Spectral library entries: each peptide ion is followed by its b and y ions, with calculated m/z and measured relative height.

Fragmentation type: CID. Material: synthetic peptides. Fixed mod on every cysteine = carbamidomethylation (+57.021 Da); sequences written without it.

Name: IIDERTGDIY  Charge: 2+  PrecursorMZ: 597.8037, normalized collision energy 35
182.081 | 80 y1
227.175 | 170 b2
295.165 | 160 y2
342.202 | 40 b3
450.725 | 190 b8^2
467.214 | 20 y4
471.245 | 20 b4
484.720 | 30 y8^2
507.267 | 440 b9^2
541.262 | 30 y9^2
568.261 | 80 y5
627.346 | 140 b5
724.362 | 60 y6
728.394 | 40 b6
785.415 | 60 b7
853.405 | 90 y7
900.442 | 550 b8
968.432 | 1000 y8
1013.526 | 420 b9
1081.516 | 40 y9

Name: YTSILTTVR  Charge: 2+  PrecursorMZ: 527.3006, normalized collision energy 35
175.119 | 20 y1
265.118 | 290 b2
274.187 | 40 y2
352.150 | 20 b3
375.235 | 130 y3
395.245 | 20 y7^2
465.234 | 90 b4
476.283 | 430 y4
578.318 | 120 b5
589.367 | 510 y5
679.366 | 50 b6
702.451 | 130 y6
780.414 | 10 b7
789.483 | 1000 y7
879.482 | 10 b8
890.531 | 50 y8

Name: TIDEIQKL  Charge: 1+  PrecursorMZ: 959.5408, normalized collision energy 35
330.166 | 253 b3
388.255 | 385 y3
459.209 | 1000 b4
501.340 | 374 y4
572.293 | 758 b5
630.382 | 791 y5
700.351 | 868 b6
745.409 | 681 y6
828.446 | 461 b7
858.493 | 22 y7

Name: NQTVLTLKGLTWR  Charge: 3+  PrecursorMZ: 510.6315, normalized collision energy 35
243.109 | 110 b2
344.156 | 10 b3
380.727 | 20 y6^2
437.269 | 20 y7^2
449.771 | 20 b8^2
462.246 | 30 y3
487.793 | 100 y8^2
544.335 | 130 y9^2
593.869 | 220 y10^2
632.352 | 60 y5
644.393 | 1000 y11^2
708.422 | 120 y12^2

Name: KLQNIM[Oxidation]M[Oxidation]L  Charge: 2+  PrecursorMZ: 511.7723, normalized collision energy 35
242.186 | 90 b2
279.137 | 350 y2
370.245 | 430 b3
372.707 | 170 b6^2
426.173 | 1000 y3
446.225 | 900 b7^2
484.288 | 140 b4
539.257 | 210 y4
597.372 | 810 b5
653.300 | 590 y5
744.407 | 640 b6
781.358 | 130 y6
891.443 | 130 b7

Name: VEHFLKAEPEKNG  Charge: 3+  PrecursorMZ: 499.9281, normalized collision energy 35
183.592 | 26 b3^2
190.082 | 53 y2
229.118 | 158 b2
272.640 | 316 y5^2
318.177 | 79 y3
366.177 | 211 b3
372.680 | 26 y7^2
377.716 | 105 b6^2
413.235 | 158 b7^2
436.727 | 105 y8^2
447.220 | 105 y4
477.756 | 737 b8^2
493.269 | 53 y9^2
513.246 | 79 b4
526.282 | 105 b9^2
544.273 | 1000 y5
566.803 | 395 y10^2
590.803 | 79 b10^2
626.330 | 448 b5
635.333 | 922 y11^2
654.851 | 237 b11^2
673.315 | 79 y6
699.854 | 184 y12^2
744.352 | 132 y7
754.425 | 105 b6
954.504 | 79 b8
985.531 | 26 y9